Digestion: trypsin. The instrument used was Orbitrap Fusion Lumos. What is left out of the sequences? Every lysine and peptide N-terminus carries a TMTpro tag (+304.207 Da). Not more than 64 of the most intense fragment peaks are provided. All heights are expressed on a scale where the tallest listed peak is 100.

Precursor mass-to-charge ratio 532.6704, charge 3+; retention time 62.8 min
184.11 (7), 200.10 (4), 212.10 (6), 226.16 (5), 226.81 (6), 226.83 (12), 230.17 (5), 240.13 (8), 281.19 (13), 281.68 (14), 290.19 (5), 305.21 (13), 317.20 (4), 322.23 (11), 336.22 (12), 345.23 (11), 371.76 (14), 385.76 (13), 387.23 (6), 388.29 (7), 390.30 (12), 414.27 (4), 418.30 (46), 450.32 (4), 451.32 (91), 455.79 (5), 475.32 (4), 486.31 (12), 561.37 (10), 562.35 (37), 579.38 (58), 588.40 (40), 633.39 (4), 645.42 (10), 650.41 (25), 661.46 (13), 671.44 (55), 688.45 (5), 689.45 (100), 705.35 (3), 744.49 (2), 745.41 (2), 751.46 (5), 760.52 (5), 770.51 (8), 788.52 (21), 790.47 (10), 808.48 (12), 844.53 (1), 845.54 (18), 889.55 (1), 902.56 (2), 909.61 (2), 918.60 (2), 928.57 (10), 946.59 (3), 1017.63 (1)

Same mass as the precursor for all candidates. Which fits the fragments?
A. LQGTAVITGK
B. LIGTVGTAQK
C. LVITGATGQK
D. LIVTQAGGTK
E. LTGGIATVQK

LIGTVGTAQK, choice B. Matching the b and y ions to the spectrum gives 3 for A, 14 for B, 8 for C, 3 for D and 7 for E.

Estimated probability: 99%
Peak annotations: 200.10 [int(AQ)]; 226.16 [y1++]; 281.68 [y2-NH3++]; 290.19 [y2++]; 305.21 [whole tag]; 317.20 [y3-NH3++]; 390.30 [a1+]; 418.30 [b1+]; 451.32 [y1+]; 561.37 [y2-H2O+]; 562.35 [y2-NH3+]; 579.38 [y2+]; 588.40 [b3+]; 633.39 [y3-NH3+]; 650.41 [y3+]; 661.46 [a4+]; 671.44 [b4-H2O+]; 689.45 [b4+]; 751.46 [y4+]; 760.52 [a5+]; 770.51 [b5-H2O+]; 788.52 [b5+]; 790.47 [y5-H2O+]; 808.48 [y5+]; 845.54 [b6+]; 889.55 [y6-H2O+]; 918.60 [a7+]; 928.57 [b7-H2O+]; 946.59 [b7+]; 1017.63 [b8+]